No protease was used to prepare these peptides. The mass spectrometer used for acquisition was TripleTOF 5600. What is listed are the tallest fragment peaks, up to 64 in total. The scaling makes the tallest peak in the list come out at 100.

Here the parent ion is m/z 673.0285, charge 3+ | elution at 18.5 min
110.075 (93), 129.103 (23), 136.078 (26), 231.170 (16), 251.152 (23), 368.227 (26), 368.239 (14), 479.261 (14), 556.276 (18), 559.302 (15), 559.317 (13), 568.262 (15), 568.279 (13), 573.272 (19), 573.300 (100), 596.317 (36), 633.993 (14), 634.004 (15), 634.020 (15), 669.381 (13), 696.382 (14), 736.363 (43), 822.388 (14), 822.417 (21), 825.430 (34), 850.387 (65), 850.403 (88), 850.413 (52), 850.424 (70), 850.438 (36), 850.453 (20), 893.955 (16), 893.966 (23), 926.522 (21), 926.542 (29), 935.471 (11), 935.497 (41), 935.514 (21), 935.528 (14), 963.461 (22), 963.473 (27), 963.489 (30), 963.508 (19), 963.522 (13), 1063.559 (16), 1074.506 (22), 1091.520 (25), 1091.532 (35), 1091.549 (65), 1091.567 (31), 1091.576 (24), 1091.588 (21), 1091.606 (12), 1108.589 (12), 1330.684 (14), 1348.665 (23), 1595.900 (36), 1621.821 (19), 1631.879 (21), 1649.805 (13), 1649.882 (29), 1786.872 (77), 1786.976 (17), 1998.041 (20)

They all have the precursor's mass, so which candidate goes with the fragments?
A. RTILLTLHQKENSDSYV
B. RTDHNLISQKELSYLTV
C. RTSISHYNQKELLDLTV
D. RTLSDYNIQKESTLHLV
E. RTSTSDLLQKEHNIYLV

Option D, RTLSDYNIQKESTLHLV.

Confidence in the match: 99%
Matched peaks: y2 at 231.17, y3 at 368.23, y6 at 669.38, y8 at 926.52, b5 at 573.30, b6 at 736.36, b7 at 850.40, b8 at 963.49, b9 at 1091.55, b11 at 1348.67, b14²⁺ at 825.43, b15²⁺ at 893.96, b5-NH3 at 556.28, b9-NH3 at 1074.51, b11-H2O at 1330.68, a8 at 935.50, a9 at 1063.56, imm Y at 136.08